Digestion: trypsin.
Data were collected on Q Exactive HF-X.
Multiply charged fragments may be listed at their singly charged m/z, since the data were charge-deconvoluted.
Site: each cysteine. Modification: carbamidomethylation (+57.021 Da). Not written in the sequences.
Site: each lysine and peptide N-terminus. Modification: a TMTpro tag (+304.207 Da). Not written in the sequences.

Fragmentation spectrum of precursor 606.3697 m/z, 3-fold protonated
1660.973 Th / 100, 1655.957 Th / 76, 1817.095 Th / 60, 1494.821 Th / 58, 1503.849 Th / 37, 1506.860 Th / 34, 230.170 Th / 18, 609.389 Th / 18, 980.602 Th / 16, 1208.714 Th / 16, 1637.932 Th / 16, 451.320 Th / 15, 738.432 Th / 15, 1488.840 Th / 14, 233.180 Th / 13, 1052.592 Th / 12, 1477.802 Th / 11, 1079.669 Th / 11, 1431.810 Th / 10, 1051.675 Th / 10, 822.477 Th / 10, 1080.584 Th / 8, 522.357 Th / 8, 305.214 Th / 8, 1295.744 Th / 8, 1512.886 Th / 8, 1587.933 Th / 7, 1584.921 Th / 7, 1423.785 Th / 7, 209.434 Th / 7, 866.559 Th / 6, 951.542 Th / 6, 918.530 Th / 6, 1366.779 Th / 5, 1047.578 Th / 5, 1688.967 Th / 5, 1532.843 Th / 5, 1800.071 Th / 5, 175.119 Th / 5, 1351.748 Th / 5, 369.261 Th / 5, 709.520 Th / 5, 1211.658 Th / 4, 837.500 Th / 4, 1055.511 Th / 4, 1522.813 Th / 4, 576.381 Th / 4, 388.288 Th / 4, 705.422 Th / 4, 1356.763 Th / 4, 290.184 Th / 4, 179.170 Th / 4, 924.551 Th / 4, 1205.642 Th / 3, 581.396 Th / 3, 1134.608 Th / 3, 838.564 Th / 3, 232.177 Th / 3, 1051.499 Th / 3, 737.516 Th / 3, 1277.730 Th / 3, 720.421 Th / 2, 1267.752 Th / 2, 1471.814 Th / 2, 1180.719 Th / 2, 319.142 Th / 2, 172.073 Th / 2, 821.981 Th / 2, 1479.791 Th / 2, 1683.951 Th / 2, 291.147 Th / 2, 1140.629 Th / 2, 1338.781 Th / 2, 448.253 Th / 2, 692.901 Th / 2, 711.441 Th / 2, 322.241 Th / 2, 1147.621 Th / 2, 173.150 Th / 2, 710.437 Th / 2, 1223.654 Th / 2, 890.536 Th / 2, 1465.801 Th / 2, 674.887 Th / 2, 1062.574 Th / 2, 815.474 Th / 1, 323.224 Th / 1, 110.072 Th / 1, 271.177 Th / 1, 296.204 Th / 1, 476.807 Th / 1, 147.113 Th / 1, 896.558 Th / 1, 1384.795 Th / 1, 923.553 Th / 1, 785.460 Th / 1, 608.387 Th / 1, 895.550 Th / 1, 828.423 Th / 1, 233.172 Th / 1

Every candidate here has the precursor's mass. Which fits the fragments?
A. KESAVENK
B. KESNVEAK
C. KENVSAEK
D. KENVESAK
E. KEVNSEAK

The answer is D.

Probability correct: 0.99
Explained peaks: cleaved tag (305.21), b1 2+ (369.26), y1 (451.32), y2 (522.36), y3 (609.39), b7-H2O 2+ (674.89), a1 (709.52), y4-H2O (720.42), b1 (737.52), y4 (738.43), y5 (837.50), a2 (838.56), b2 (866.56), y6 (951.54), b3 (980.60), a4 (1051.68), y7-H2O (1062.57), b4 (1079.67), y7 (1080.58), a5 (1180.72), b5 (1208.71), a6 (1267.75), b6-H2O (1277.73), b6 (1295.74), a7 (1338.78), b7 (1366.78), p (1817.10)